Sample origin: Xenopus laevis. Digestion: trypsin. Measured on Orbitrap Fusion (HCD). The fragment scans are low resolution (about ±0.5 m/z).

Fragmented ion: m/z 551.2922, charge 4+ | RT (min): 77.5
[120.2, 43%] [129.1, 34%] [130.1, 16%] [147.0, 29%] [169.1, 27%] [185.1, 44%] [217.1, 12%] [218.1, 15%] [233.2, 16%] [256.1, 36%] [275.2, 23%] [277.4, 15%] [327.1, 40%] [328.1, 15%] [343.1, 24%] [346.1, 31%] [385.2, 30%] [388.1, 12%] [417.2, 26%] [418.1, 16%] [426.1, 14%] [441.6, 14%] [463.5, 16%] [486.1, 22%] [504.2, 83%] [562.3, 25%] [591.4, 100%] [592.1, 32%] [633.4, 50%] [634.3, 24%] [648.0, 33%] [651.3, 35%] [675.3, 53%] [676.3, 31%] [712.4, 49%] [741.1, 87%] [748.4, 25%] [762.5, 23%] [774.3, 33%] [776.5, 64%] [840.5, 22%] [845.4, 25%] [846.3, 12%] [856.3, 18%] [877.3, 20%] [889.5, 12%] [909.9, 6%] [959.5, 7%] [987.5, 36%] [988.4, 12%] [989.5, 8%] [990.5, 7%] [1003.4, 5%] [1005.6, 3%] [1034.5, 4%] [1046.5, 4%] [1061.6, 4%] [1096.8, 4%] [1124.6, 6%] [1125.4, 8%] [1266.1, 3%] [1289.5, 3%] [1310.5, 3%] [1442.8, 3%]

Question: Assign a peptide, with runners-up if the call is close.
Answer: WRFPSLSLHGIEGAFSAAGAK (0.99)

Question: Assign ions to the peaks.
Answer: 120.2: imm F, 129.1: y1-H2O, 147.0: y1, 218.1: y2, 275.2: y3, 343.1: b2, 346.1: y4, 417.2: y5, 504.2: y6, 591.4: b10++, 648.0: b11++, 651.3: y7, 712.4: b12++, 741.1: b13++, 776.5: b14++, 856.3: b7-H2O, 959.5: a8, 987.5: b8, 988.4: b8 isotope, 1124.6: b9, 1310.5: y14-H2O

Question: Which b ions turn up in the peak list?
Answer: b2, b8, b9, b10, b11, b12, b13 and b14.

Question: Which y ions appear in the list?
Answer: y1, y2, y3, y4, y5, y6 and y7.

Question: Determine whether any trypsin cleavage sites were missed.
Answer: Yes, 1: after R2.